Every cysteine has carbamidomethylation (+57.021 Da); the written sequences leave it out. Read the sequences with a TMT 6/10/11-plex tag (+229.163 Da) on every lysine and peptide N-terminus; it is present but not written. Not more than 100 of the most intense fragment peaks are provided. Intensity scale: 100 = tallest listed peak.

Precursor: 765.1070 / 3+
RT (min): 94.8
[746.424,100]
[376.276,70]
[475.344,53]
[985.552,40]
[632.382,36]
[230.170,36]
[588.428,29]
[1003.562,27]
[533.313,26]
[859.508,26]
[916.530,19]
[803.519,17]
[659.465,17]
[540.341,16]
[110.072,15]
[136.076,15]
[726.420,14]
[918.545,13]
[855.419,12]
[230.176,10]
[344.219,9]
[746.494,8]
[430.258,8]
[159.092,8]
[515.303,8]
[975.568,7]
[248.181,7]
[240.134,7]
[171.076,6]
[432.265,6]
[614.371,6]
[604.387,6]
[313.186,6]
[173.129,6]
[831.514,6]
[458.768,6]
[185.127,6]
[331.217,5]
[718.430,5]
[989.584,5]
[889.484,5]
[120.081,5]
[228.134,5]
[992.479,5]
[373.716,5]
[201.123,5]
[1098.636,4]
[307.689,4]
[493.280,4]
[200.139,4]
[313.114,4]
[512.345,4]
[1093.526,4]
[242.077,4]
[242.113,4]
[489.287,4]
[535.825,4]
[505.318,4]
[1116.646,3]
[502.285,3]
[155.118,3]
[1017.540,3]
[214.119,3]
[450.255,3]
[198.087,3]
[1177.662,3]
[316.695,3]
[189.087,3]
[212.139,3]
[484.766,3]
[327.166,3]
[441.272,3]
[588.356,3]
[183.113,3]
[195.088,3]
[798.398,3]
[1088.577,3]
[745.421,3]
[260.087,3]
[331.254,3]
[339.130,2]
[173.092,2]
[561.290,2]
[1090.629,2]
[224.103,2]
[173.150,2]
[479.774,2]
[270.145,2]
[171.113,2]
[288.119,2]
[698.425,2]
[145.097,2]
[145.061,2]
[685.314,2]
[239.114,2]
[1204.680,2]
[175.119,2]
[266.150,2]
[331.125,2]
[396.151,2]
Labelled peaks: 145.061 internal GS, 145.097 internal TA-CO, 171.076 internal ST-H2O, 171.113 internal IG, 173.092 internal TA, 173.129 internal TV-CO, 183.113 internal TV-H2O, 185.127 internal AL, 189.087 internal ST, 200.139 internal NI-CO, 201.123 internal TV, 214.119 internal VN, 228.134 internal NI, 230.170 intact tag, 242.077 internal DGS-H2O, 260.087 internal DGS, 288.119 internal TAD, 331.125 internal ADGS, 331.217 b1, 376.276 y1, 432.265 b2, 475.344 y2, 505.318 a3, 515.303 b3-H2O, 533.313 b3, 588.428 y3, 604.387 a4, 614.371 b4-H2O, 632.382 b4, 659.465 y4, 718.430 a5, 746.424 b5, 746.494 y5, 803.519 y6, 831.514 a6, 859.508 b6, 916.530 b7, 918.545 y7, 975.568 a8, 985.552 b8-H2O, 989.584 y8, 1003.562 b8, 1090.629 y9, 1098.636 b9-H2O, 1116.646 b9, 1177.662 y10
Leading candidate: TTTVNIGSISTADGSALVK (0.99)
Mods: only the fixed ones
Theoretical neutral mass: 2292.2942 Da
Precursor mass error: +2.1 ppm
Explained intensity: 71%
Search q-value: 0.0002
Protein: Exosome complex component RRP43 (EXOSC8, Q96B26)
Protein's organism: Homo sapiens
Stretches of unproven order: none

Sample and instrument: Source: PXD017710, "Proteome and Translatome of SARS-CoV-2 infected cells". Source species: Homo sapiens. Conditions of this sample: run type: fraction series; material: cells; fraction: 5. Digestion protease: trypsin. Acquired on Q Exactive HF with HCD.